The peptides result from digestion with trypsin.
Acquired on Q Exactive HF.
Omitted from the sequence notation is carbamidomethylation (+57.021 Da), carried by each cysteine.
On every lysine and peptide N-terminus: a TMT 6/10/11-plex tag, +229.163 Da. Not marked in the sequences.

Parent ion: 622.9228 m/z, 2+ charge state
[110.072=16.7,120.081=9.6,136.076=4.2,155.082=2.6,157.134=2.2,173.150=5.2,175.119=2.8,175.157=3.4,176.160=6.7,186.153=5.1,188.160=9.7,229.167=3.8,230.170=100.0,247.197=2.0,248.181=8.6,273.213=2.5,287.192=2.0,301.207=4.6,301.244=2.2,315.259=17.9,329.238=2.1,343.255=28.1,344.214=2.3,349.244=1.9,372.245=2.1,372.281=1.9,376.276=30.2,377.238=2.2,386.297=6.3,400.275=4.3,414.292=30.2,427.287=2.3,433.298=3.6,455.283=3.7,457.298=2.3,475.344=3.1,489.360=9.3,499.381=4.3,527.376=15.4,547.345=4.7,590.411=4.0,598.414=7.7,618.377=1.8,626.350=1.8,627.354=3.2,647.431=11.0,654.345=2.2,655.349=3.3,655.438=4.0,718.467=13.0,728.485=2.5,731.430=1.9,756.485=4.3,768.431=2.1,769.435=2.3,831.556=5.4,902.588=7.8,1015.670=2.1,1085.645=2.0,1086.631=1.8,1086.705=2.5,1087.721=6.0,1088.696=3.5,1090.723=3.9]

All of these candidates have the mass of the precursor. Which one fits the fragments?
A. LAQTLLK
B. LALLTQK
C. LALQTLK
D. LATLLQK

LALQTLK (C).

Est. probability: 99%
Peaks accounted for: 230.17 is tag ion | 315.26 is a1 | 343.26 is b1 | 376.28 is y1 | 386.30 is a2 | 414.29 is b2 | 489.36 is y2 | 499.38 is a3 | 527.38 is b3 | 590.41 is y3 | 655.44 is b4 | 718.47 is y4 | 728.49 is a5 | 756.49 is b5 | 831.56 is y5 | 902.59 is y6